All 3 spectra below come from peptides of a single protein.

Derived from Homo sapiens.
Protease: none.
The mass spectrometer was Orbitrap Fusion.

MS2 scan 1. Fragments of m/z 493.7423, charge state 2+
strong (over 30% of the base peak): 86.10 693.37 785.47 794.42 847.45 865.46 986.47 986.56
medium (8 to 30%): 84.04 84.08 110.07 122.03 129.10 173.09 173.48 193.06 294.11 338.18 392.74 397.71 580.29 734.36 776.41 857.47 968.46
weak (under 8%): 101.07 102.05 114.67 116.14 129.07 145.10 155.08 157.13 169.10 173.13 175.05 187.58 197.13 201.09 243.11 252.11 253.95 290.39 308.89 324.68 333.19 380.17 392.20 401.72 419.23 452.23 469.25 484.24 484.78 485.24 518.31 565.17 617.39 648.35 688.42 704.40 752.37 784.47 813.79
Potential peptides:
1. SLHNQITAC, probability 0.99
Fragment assignments: y1 +C (122.03) | y2 +A (193.06) | y3 +T (294.11) | b3 +SLH (338.18) | b4 +N (452.23) | b5 +Q (580.29) | b6 +I (693.37) | b7 +T (794.42) | b7^2 (397.71) | b8 +A (865.46) | y2-H2O (175.05) | b7-H2O (776.41) | b8-H2O (847.45) | a2 (173.13) | parent (986.47) | int. HNQ (380.17) | Imm-Q-NH3 (84.04) | Imm-L/I (86.10) | Imm-Q (101.07) | Imm-H (110.07)

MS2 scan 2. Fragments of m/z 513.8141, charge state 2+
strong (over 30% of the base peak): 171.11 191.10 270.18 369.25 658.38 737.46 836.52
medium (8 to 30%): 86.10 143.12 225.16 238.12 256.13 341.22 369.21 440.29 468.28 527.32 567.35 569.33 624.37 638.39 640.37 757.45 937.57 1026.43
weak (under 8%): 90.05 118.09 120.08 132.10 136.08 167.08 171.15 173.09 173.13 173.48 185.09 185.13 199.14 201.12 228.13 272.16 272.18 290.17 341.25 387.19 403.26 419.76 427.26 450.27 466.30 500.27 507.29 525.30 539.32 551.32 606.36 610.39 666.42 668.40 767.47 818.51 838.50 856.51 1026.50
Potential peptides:
1. GLVVPSALVTA, probability 0.99
Fragment assignments: y1 +A (90.05) | y2 +T (191.10) | y3 +V (290.17) | y4 +L (403.26) | y7 +PSA (658.38) | y8 +V (757.45) | y9 +V (856.51) | b2 +GL (171.11) | b3 +V (270.18) | b4 +V (369.25) | b5 +P (466.30) | b7 +SA (624.37) | b8 +L (737.46) | b9 +V (836.52) | b10 +T (937.57) | y2-H2O (173.09) | y3-H2O (272.16) | y7-H2O (640.37) | y9-H2O (838.50) | b7-H2O (606.36) | b9-H2O (818.51) | a2 (143.12) | a4 (341.25) | int. PS-H2O (167.08) | int. VV-CO (171.15) | int. VT-CO (173.13) | int. PS (185.09) | int. AL (185.13) | int. VV (199.14) | int. VT (201.12) | int. PSA-H2O (238.12) | int. PSA (256.13) | int. PSAL (369.21) | int. PSALV (468.28) | int. PSALVT (569.33) | Imm-L/I (86.10)

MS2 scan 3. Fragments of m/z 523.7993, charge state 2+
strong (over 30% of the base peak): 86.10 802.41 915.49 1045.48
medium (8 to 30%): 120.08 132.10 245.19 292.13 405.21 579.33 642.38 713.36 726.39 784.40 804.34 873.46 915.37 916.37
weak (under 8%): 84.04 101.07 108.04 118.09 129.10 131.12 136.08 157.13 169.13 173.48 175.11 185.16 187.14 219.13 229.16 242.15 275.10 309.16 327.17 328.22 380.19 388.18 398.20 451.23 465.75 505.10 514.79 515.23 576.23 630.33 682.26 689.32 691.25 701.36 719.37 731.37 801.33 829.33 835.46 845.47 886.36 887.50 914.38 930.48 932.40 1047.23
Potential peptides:
1. YQIPQTALL, probability 0.99
Fragment assignments: y1 +L (132.10) | y2 +L (245.19) | y6 (642.38) | b2 +YQ (292.13) | b3 +I (405.21) | b5 +PQ (630.33) | b6 +T (731.37) | b7 +A (802.41) | b8 +L (915.49) | b2-NH3 (275.10) | b3-NH3 (388.18) | b6-H2O (713.36) | b7-H2O (784.40) | a8 (887.50) | parent-H2O^2 (514.79) | int. QI (242.15) | int. PQT-H2O (309.16) | int. PQT (327.17) | int. PQTA (398.20) | Imm-Q-NH3 (84.04) | Imm-L/I (86.10) | Imm-Q (101.07) | Imm-Y (136.08)
Probably mixed in: RLPPDFFGV (2+), giving y1 (118.09) | y2 (175.11) | b5 (579.33) | b6 (726.39) | b7 (873.46) | b8 (930.48)

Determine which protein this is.
Vacuolar protein sorting-associated protein 52 homolog (VPS52, Q8N1B4).

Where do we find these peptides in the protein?
SLHNQITAC (111-119), GLVVPSALVTA (174-184), YQIPQTALL (256-264).

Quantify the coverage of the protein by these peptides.
Sequence coverage is 4% (29 of 723 residues).